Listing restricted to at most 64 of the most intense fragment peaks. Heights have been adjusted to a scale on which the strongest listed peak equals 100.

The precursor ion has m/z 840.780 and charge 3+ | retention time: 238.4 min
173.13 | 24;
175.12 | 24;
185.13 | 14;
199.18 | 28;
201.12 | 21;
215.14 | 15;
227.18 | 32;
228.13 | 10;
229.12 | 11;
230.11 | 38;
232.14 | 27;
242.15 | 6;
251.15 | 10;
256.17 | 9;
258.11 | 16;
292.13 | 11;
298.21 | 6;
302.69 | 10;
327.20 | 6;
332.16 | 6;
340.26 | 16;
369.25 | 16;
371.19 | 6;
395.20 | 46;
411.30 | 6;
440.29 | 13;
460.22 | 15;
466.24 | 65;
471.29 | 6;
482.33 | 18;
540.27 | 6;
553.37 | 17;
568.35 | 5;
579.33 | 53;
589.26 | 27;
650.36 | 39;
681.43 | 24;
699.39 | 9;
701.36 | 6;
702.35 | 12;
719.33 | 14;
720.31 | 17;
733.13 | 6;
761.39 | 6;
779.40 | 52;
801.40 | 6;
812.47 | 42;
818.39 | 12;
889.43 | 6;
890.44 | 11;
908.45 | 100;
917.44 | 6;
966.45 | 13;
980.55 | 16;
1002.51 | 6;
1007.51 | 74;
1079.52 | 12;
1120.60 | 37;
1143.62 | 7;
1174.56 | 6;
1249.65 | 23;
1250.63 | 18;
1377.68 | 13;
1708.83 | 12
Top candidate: LILAAAQMPAYQELVEEAIAYGR
Posterior probability: 99%
Lower-ranked matches: n/a
Explained intensity: 79%
Bond coverage: 20 of 22
Protein: Transaldolase (TALDO1, P37837)
Protein positions: 48-70
Species: Homo sapiens
Observed mass: 2519.318 Da
Order not shown by the fragments: P9-A10
Annotation: 175.12 is y1+, 185.13 is internal LA, 199.18 is a2+, 201.12 is internal VE-CO, 227.18 is b2+, 229.12 is internal VE, 230.11 is internal QE-CO, 232.14 is y2+, 256.17 is internal LAA, 258.11 is internal QE, 292.13 is internal YQ, 298.21 is internal ILA, 327.20 is internal LAAA, 332.16 is internal PAY, 340.26 is b3+, 369.25 is internal ILAA, 371.19 is internal QEL, 395.20 is y3+, 411.30 is b4+, 460.22 is internal PAYQ, 466.24 is y4+, 482.33 is b5+, 553.37 is b6+, 579.33 is y5+, 589.26 is internal PAYQE, 650.36 is y6+, 681.43 is b7+, 702.35 is internal PAYQEL, 761.39 is y7-H2O+, 779.40 is y7+, 812.47 is b8+, 890.44 is y8-H2O+, 908.45 is y8+, 980.55 is b10+, 1007.51 is y9+, 1120.60 is y10+, 1143.62 is b11+, 1249.65 is y11+, 1708.83 is y15+

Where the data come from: Species of origin: Homo sapiens. Sample details: strain: OVISE; material: cultured cells; genotype: ARID1A mutant with tet-inducible wild-type ARID1A; treatment: doxycycline (ARID1A induction); dose: 1 µg/ml; time: 96 h; medium: RPMI 1640 with 10% fetal calf serum. Precursors were fragmented using HCD.